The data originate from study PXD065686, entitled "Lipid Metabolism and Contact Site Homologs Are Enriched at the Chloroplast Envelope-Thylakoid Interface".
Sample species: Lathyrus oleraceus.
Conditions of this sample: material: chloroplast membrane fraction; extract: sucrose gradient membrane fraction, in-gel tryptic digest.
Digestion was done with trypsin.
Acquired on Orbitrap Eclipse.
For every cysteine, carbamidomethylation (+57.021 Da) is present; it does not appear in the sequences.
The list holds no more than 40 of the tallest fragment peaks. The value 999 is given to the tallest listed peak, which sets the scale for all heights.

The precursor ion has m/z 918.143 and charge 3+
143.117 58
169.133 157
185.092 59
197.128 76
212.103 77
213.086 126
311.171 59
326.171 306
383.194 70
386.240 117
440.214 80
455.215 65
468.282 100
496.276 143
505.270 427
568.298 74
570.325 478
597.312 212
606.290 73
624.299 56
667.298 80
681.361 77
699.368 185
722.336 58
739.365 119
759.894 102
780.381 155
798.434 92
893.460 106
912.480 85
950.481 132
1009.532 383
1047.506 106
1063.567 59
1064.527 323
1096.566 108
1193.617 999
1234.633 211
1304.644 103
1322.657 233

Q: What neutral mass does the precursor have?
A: 2751.407 Da, found by subtracting 1.00728 from the m/z and multiplying the difference by 3.

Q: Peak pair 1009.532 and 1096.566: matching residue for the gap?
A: For a gap of 87.034, the match is serine (S), with residue mass 87.032.

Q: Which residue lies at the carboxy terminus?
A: Lysine [K].

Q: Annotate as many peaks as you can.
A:
ion	m/z
y12	1193.617
y6	570.325
y10^2	505.270
y10	1009.532
internal IPD	326.171
y13	1322.657
y12^2	597.312
b12	1234.633
y7	699.368
internal PV-CO	169.133
b5	496.276
b9	950.481
internal PD	213.086
y4	386.240
y11	1096.566
y18-NH3^2	893.460
y13-H2O	1304.644
y15^2	759.894
a5	468.282
y8	798.434
y9	912.480
internal PDLPDE	667.298
internal NPVE	440.214
y7-H2O	681.361
internal NP	212.103
internal PV	197.128
internal PDELL	568.298
b4	383.194
internal LPDE	455.215
internal NPV	311.171
b10	1063.567
internal PS	185.092
a2	143.117
internal PSPNVE	624.299

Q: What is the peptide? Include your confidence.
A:
1. GIPDLPDELLGNPVEPSPNVEPSPAAK, 0.99